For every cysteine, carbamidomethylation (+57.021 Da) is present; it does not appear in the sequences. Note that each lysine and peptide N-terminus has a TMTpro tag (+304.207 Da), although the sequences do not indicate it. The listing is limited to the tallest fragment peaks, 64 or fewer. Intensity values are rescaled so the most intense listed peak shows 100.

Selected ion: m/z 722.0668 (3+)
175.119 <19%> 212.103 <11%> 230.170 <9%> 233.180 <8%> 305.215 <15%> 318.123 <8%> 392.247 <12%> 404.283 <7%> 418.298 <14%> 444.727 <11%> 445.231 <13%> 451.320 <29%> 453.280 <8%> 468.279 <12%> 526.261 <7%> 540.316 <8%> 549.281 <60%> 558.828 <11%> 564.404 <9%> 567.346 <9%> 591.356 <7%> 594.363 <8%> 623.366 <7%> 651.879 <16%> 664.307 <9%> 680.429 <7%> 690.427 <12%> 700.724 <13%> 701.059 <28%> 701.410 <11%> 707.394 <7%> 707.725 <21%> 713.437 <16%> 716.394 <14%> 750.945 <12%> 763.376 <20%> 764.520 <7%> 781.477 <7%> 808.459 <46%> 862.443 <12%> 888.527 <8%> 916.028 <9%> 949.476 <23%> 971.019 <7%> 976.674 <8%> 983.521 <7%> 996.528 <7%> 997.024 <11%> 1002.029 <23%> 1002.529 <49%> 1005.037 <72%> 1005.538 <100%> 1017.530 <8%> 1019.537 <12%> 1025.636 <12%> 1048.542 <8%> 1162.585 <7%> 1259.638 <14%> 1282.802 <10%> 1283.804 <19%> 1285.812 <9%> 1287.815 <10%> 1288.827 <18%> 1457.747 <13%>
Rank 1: FRVPTPNVSVVDLTCR (confident)
Error: -0.4 ppm
Intensity explained: 34%
Backbone bonds with an ion: 10 of 15
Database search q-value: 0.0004
Precursor neutral mass: 2163.179 Da
Specificity: one end was not made by the enzyme
Peaks accounted for: 175.119 = y1; 549.281 = y4; 664.307 = y5; 763.376 = y6; 862.443 = y7; 949.476 = y8; 1048.542 = y9; 1162.585 = y10; 1259.638 = y11; 1457.747 = y13; 453.280 = b5++; 558.828 = b7++; 651.879 = b9++; 701.410 = b10++; 750.945 = b11++; 808.459 = b12++; 318.123 = y2-NH3; 591.356 = b2-NH3; 690.427 = b3-NH3; 888.527 = b5-NH3; 716.394 = precursor-NH3+++; 305.215 = whole tag

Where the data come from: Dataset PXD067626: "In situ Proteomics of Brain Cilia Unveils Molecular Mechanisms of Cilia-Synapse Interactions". Biological source: Mus musculus. The sample: extract: streptavidin-enriched biotinylated proteins; fraction: fraction 11. Proteolysis: trypsin. Ion dissociation was performed by HCD.